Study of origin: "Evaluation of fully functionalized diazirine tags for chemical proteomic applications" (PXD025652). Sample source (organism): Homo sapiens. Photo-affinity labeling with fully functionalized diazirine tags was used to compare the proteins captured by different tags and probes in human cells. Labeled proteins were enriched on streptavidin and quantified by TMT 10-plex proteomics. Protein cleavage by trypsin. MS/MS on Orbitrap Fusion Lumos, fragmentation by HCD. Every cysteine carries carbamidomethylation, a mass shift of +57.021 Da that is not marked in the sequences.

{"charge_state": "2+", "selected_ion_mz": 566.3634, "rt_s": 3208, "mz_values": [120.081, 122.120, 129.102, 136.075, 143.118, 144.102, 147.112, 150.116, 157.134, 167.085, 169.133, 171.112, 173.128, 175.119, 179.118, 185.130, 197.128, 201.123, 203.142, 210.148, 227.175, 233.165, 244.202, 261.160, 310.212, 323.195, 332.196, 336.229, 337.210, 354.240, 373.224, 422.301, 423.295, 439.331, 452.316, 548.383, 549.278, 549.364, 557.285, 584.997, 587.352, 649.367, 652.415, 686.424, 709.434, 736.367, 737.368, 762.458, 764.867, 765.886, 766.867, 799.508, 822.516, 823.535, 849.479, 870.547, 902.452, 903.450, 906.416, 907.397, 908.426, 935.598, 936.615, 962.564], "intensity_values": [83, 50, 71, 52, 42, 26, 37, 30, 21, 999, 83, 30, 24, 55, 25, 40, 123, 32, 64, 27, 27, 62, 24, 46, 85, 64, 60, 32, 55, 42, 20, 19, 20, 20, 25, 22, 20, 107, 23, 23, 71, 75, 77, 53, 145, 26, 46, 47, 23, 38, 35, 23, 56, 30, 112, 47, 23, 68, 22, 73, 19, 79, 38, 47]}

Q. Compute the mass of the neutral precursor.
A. 1130.712 Da, found by subtracting 1.00728 from the m/z and multiplying the difference by 2.

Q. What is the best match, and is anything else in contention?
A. PVLLGPPLLGR (confident)

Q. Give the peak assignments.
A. 175.119 = y1; 652.415 = y6; 709.434 = y7; 822.516 = y8; 935.598 = y9; 197.128 = b2; 310.212 = b3; 423.295 = b4; 179.118 = b2-H2O; 169.133 = a2